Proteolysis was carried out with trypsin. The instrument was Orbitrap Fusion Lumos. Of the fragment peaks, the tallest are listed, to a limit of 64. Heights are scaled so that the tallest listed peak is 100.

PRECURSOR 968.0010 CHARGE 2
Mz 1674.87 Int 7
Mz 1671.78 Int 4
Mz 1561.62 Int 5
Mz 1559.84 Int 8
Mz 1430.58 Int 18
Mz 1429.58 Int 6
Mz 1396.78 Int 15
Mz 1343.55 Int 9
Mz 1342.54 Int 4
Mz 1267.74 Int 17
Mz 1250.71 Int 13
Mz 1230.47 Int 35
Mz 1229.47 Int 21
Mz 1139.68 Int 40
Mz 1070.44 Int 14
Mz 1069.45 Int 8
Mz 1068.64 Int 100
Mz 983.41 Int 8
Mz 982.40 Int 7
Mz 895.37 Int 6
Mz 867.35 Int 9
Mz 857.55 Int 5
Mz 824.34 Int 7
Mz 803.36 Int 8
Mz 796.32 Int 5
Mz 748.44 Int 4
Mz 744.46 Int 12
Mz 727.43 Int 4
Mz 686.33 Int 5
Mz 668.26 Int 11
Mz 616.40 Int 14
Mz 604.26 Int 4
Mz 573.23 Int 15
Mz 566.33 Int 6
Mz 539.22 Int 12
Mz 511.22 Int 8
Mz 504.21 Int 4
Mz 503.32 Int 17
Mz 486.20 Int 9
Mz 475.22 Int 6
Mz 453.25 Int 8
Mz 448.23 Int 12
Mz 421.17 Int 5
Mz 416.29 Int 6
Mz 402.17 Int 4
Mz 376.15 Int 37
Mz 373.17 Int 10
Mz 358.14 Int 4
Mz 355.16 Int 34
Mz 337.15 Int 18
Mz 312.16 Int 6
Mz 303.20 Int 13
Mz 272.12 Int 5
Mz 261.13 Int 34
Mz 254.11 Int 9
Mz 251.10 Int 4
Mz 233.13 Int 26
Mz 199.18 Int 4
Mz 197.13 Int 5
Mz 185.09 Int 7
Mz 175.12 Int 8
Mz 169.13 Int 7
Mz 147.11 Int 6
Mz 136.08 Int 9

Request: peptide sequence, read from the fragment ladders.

Precursor at m/z 968.0010 and 2+, hence neutral mass 1933.987 Da.

Take water plus a proton (19.018) as the start and read the y series from the C-terminus:
y1 147.11: +128.09 = K
y ion 303.20: +156.09 = perhaps R, or G + V (order unknown)
y ion 416.29: +113.09 = L/I
y ion 503.32: +87.03 = S
y ion 616.40: +113.08 = L/I
y ion 744.46: +128.06 = Q
y ion 857.55: +113.09 = L/I
y ion 1068.64: +211.09 = perhaps N + P (order unknown)
y ion 1139.68: +71.04 = A
y ion 1267.74: +128.06 = Q
y ion 1396.78: +129.04 = E
y ion 1559.84: +163.06 = Y
y ion 1674.87: +115.03 = D
Taking the last y ion from MH+ leaves 260.12 = perhaps L/I + M(+15.99), or P + Y (order unknown)

b series (read from the N-terminus; start 1.007, a proton):
b2 261.13: +260.12 = perhaps L/I + M(+15.99), or P + Y (order unknown)
b3 376.15: +115.02 = D
b4 539.22: +163.07 = Y
b5 668.26: +129.04 = E
b6 796.32: +128.06 = Q
b7 867.35: +71.03 = A

Sequence with mass gaps: (260.12 Da)DYEQA(211.09 Da)LQLSL(156.09 Da)K. Read L as L or I.

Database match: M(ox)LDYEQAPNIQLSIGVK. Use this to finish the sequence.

M(ox)L accounts for the 260.12 gap (calc. 260.119).
PN accounts for the 211.09 gap (calc. 211.096).
GV accounts for the 156.09 gap (calc. 156.090).
Calculated mass 1933.982 Da; observed 1933.987 Da.

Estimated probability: 0.99
Annotation: 136.08 is Imm-Y | 147.11 is y1 | 197.13 is b2-CH4SO | 233.13 is a2 | 261.13 is b2 | 303.20 is y3 | 312.16 is b3-CH4SO | 358.14 is b3-H2O | 376.15 is b3 | 416.29 is y4 | 421.17 is YEQ internal | 453.25 is PNIQ internal | 475.22 is b4-CH4SO | 503.32 is y5 | 511.22 is a4 | 539.22 is b4 | 566.33 is PNIQL internal | 604.26 is b5-CH4SO | 616.40 is y6 | 668.26 is b5 | 727.43 is y7-NH3 | 744.46 is y7 | 796.32 is b6 | 803.36 is b7-CH4SO | 857.55 is y8 | 867.35 is b7 | 1068.64 is y10 | 1139.68 is y11 | 1250.71 is y12-NH3 | 1267.74 is y12 | 1396.78 is y13 | 1559.84 is y14 | 1674.87 is y15